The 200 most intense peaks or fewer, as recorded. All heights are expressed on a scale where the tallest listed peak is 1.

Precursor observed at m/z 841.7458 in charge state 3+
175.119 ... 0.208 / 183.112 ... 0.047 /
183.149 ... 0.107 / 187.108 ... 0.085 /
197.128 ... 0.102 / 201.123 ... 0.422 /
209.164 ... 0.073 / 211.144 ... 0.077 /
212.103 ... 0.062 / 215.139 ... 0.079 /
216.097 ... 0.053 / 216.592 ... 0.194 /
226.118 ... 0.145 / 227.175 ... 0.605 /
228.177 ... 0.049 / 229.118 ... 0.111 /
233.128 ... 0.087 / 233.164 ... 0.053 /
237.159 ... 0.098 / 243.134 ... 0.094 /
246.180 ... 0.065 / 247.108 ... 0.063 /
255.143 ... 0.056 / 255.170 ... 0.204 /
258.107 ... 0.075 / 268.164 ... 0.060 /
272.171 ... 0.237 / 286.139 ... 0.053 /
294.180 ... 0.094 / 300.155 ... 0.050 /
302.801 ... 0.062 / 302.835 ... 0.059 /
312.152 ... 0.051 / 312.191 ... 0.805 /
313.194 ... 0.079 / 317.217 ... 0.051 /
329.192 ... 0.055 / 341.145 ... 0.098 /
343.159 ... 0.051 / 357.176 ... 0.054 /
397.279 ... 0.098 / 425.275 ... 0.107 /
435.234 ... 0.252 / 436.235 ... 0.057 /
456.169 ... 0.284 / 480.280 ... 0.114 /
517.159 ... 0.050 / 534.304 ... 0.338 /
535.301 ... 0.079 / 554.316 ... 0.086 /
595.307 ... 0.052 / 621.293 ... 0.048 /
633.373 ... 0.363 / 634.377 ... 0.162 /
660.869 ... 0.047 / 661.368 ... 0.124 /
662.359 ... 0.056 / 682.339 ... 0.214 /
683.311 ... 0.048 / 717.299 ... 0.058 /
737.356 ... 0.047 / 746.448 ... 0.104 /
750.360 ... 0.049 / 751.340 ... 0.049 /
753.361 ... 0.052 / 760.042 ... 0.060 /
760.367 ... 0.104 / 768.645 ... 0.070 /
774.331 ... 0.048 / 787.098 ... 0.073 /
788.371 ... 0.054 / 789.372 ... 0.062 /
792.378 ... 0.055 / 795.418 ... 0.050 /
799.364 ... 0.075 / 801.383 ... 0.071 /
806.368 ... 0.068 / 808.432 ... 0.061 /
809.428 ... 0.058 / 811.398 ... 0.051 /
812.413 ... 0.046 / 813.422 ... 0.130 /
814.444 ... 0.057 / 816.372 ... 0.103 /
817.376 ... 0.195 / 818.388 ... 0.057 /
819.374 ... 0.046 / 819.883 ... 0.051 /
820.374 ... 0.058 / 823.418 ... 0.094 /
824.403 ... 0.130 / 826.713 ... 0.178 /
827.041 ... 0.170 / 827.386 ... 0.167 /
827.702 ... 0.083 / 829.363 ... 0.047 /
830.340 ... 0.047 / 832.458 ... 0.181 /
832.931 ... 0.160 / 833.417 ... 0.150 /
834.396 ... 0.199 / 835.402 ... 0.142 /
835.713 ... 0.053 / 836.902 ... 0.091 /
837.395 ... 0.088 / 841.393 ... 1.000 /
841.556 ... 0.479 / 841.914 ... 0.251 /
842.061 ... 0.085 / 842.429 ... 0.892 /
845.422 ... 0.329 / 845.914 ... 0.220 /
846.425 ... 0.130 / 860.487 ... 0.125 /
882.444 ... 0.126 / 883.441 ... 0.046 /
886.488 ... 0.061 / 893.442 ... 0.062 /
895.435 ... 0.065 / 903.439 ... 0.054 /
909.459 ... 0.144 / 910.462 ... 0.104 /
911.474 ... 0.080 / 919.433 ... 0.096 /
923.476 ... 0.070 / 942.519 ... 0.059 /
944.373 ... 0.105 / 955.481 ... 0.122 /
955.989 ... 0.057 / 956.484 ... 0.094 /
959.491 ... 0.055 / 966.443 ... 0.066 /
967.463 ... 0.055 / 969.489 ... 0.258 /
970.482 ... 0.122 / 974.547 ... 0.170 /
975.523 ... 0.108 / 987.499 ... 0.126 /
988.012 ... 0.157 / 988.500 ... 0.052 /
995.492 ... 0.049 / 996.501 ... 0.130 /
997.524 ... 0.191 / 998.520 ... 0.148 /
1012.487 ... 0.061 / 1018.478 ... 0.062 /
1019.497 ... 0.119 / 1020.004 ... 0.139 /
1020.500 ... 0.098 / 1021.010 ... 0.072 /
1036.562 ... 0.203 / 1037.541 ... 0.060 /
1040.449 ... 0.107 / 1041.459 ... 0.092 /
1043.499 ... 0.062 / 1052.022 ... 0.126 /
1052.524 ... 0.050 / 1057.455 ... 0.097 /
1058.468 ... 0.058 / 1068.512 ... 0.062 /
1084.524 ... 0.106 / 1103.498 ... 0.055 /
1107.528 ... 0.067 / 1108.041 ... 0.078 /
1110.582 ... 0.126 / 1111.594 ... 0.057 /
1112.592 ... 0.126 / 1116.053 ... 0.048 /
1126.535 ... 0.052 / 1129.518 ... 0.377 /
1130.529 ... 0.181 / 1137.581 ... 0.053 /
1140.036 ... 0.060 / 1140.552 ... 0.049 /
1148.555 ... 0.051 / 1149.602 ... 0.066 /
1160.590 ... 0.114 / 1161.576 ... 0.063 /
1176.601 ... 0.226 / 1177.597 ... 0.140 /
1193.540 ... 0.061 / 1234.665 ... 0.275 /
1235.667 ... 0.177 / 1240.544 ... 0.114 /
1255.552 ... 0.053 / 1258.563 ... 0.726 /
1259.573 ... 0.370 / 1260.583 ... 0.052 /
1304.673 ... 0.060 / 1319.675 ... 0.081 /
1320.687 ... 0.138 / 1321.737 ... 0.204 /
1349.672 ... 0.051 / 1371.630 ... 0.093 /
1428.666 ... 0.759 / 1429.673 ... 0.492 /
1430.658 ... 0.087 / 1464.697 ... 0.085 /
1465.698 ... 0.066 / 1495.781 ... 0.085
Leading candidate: GDLSFTNVPQDDPYNNLVVYPR
Posterior probability: 99%
Close rivals: none in contention
Modified residues: none; Molecular formula: C113H167N29O37; Calculated monoisotopic mass: 2522.2078 Da; Backbone bonds with an ion: 14 of 21; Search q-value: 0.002; Specificity: one end was not made by the enzyme
Peaks accounted for: 175.119: y1 | 255.143: y2-NH3 | 272.171: y2 | 286.139: b3 | 435.234: y3 | 436.235: y3+i | 534.304: y4 | 621.293: b6 | 633.373: y5 | 634.377: y5+i | 746.448: y6 | 788.371: y13-NH3²⁺ | 816.372: b8-H2O | 817.376: b8-NH3 | 834.396: b8 | 835.402: b8+i | 836.902: y14-NH3²⁺ | 845.422: y14²⁺ | 860.487: y7 | 974.547: y8 | 1234.665: y10 | 1235.667: y10+i | 1349.672: y11 | 1464.697: y12 | 1465.698: y12+i

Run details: The biological material was derived from Mus musculus. The sample: strain: C57BL/6; material: jejunum enterocytes. Digestion: trypsin. Fragmentation = HCD.